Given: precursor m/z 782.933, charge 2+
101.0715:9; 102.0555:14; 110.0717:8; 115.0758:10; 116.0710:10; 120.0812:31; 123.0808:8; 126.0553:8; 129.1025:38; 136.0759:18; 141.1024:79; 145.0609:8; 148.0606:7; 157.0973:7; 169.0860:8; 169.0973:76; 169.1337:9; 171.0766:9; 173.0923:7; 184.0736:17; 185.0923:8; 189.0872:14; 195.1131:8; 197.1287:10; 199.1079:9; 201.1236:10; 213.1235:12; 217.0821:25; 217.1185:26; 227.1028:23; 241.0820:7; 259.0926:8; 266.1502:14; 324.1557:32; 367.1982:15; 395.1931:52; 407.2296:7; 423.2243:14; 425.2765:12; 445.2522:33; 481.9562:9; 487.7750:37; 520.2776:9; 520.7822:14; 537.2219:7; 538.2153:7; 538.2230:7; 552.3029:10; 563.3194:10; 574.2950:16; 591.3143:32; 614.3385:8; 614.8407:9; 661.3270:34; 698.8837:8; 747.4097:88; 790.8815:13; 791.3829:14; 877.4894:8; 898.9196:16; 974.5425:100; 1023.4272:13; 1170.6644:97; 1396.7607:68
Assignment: APPEPVPPPRAAPAPT (0.90)
Elemental formula: C72H113N19O20; Source protein: Neurosecretory protein VGF (Vgf, Q0VGU4); Residues: 490-505; Protein's organism: Mus musculus
Fragment ions: 102.0555 y1-H2O, 141.1024 a2, 169.0973 b2, 169.1337 internal PV-CO, 195.1131 internal PP, 197.1287 internal PV, 199.1079 y2-H2O, 217.1185 y2, 227.1028 internal PE, 266.1502 b3, 324.1557 internal PPE, 367.1982 y4-H2O, 395.1931 b4, 423.2243 internal PEPV, 487.7750 y10++, 520.2776 internal PPEPV, 563.3194 a6, 591.3143 b6, 698.8837 y14++, 747.4097 y15++, 877.4894 y9, 974.5425 y10, 1170.6644 y12, 1396.7607 y14

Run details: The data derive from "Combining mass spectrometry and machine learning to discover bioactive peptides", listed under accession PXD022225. The biological source of the sample is Mus musculus. Prep note: protease digestion skipped. Fragmentation: HCD.